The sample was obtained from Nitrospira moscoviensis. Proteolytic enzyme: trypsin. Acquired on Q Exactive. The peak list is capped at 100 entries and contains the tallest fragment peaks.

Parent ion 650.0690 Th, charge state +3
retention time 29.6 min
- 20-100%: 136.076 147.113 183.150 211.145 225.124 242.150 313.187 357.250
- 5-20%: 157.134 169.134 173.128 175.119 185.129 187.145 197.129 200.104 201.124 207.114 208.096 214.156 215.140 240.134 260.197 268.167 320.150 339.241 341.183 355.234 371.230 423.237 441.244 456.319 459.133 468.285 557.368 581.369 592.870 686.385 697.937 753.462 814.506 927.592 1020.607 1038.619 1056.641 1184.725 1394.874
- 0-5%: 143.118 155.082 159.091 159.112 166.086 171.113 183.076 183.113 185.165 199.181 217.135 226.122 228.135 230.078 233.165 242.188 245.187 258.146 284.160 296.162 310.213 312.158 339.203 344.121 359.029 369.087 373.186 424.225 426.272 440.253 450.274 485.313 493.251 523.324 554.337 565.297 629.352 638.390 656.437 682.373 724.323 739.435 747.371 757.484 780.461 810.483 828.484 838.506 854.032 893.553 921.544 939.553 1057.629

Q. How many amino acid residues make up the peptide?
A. Its length is 18 residues.

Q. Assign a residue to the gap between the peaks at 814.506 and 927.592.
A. Gap: 113.086 | Match: leucine or isoleucine (L/I) | Residue mass: 113.084

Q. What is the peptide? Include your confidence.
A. IQLAQPIKELGTVTVPIK (99%)

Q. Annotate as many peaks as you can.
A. [(143.12, "LG-CO internal"), (147.11, "y1"), (157.13, "LA-CO internal"), (169.13, "VP-CO internal"), (171.11, "LG internal"), (173.13, "TV-CO internal"), (183.11, "TV-H2O internal"), (183.15, "PI-CO internal"), (185.13, "LA internal"), (197.13, "VP internal"), (200.10, "AQ internal"), (201.12, "TV internal"), (211.15, "PI internal"), (214.16, "a2"), (225.12, "b2-NH3"), (226.12, "QP internal"), (240.13, "KE-H2O internal"), (242.15, "b2"), (242.19, "y2-H2O"), (258.15, "KE internal"), (260.20, "y2"), (310.21, "VPI internal"), (313.19, "QLA internal"), (339.20, "QPI internal"), (339.24, "y3-H2O"), (355.23, "b3"), (357.25, "y3"), (371.23, "IKE internal"), (426.27, "b4"), (441.24, "QLAQ internal"), (456.32, "y4"), (468.29, "PIKE internal"), (554.34, "b5"), (557.37, "y5"), (581.37, "PIKEL internal"), (592.87, "y11++"), (638.39, "PIKELG internal"), (656.44, "y6"), (697.94, "y13++"), (757.48, "y7"), (814.51, "y8"), (854.03, "y16++"), (927.59, "y9"), (1038.62, "y10-H2O"), (1056.64, "y10"), (1184.73, "y11"), (1394.87, "y13")]

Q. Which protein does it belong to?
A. Large ribosomal subunit protein bL9 (rplI, A0A0K2G6G8), residues 114 to 131.

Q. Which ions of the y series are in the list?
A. y1, y2, y3, y4, y5, y6, y7, y8, y9, y10, y11, y13 and y16.

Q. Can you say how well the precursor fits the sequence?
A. By calculation the m/z is 650.0662, which means an error of +4.3 ppm.